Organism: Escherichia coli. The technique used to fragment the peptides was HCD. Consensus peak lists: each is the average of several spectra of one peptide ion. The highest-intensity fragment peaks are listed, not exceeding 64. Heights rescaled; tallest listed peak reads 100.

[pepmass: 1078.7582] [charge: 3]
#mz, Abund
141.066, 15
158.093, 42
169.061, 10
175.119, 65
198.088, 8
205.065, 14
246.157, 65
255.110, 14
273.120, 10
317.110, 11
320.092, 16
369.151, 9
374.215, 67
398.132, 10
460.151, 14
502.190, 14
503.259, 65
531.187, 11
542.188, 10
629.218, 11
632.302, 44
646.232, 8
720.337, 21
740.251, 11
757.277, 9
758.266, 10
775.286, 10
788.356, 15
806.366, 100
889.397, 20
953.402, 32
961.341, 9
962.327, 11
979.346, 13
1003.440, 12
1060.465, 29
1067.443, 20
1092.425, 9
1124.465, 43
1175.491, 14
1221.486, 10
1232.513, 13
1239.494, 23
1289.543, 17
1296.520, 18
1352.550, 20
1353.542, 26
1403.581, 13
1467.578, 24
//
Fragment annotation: {"175.119": "y1", "246.157": "y2", "374.215": "y3", "503.259": "y4", "632.302": "y5", "806.366": "y7", "953.402": "y8", "1067.443": "y9", "1124.465": "y10", "1352.550": "y13", "273.120": "b3", "502.190": "b5", "775.286": "b8", "979.346": "b10", "1092.425": "b11", "788.356": "y7-H2O", "889.397": "y8-CH4SO", "1003.440": "y9-CH4SO", "1060.465": "y10-CH4SO", "1221.486": "y11-NH3", "169.061": "b2-NH3", "255.110": "b3-H2O", "369.151": "b4-H2O", "542.188": "b6-NH3", "629.218": "b7-NH3", "757.277": "b8-H2O", "758.266": "b8-NH3", "961.341": "b10-H2O", "158.093": "a2", "205.065": "internal GM(ox)", "317.110": "internal SND", "320.092": "internal GM(ox)D", "1353.542": "y13 iso1"}
Possible peptides:
1. NASNDGSEGM(ox)LGAGTGM(ox)DANGGNGNM(ox)SSEEQAR: 99%
Modified residues: oxidation on M10, oxidation on M17 and oxidation on M26 | Molecular formula: C119H192N42O58S3 | Calculated mass: 3233.2528 Da | Matched intensity: 79% | Source protein: Peptidoglycan-associated lipoprotein (pal, P0A912) | Organism: Escherichia coli